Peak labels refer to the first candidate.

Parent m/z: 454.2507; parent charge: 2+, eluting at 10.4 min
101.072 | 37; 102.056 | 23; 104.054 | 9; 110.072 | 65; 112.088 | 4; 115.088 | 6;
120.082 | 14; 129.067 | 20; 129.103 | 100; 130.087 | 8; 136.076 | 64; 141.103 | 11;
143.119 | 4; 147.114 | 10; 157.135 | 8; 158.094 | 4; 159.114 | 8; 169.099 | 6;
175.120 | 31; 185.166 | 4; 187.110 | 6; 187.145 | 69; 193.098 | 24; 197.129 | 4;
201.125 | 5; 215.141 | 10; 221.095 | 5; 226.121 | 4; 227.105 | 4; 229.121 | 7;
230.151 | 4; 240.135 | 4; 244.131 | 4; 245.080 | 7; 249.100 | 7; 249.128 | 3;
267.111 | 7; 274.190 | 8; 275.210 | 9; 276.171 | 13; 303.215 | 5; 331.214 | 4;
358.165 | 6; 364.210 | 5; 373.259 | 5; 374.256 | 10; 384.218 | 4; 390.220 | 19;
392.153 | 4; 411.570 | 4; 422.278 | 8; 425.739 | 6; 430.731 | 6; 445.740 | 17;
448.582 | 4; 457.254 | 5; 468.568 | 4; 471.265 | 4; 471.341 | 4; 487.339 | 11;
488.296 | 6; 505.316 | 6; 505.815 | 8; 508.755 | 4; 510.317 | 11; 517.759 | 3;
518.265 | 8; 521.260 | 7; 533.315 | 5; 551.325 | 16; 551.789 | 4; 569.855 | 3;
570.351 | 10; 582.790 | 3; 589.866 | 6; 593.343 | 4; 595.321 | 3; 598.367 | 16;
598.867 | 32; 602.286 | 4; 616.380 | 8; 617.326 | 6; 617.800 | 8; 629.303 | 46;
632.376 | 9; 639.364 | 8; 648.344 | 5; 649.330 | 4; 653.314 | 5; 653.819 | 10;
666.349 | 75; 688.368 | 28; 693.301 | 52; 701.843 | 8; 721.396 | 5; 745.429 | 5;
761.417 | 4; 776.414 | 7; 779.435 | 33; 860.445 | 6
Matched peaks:
| m/z | ion |
|---|---|
| 147.114 | y1 +K |
| 275.210 | y2 +K |
| 422.278 | y3 +F |
| 551.325 | y4 +E |
| 666.349 | y5 +D |
| 779.435 | y6 +I |
| 390.220 | y6^2 |
| 425.739 | y7^2 +A |
| 129.067 | b2 +GA |
| 129.103 | y1-18 |
| 130.087 | y1-17 |
| 533.315 | y4-18 |
| 648.344 | y5-18 |
| 761.417 | y6-18 |
| 101.072 | a2 |
| 445.740 | parent-17^2 |
| 358.165 | internal IDE |
| 102.056 | imm(E) |
| 120.082 | imm(F) |
Best match: GAIDEFKK
Match probability: 99%
Calculated mass: 906.4811 Da | Bonds covered: 7 of 7 | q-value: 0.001 | From protein: Periplasmic binding protein domain (DEACI_2058, A0A8S0WFV9) | Residues the ladder does not order: none

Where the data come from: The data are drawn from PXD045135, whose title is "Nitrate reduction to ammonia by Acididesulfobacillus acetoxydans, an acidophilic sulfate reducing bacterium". Sample organism: Acididesulfobacillus acetoxydans. Proteins were cut into peptides with trypsin. For these measurements the instrument was Orbitrap Exploris 480 and fragmentation was done by HCD.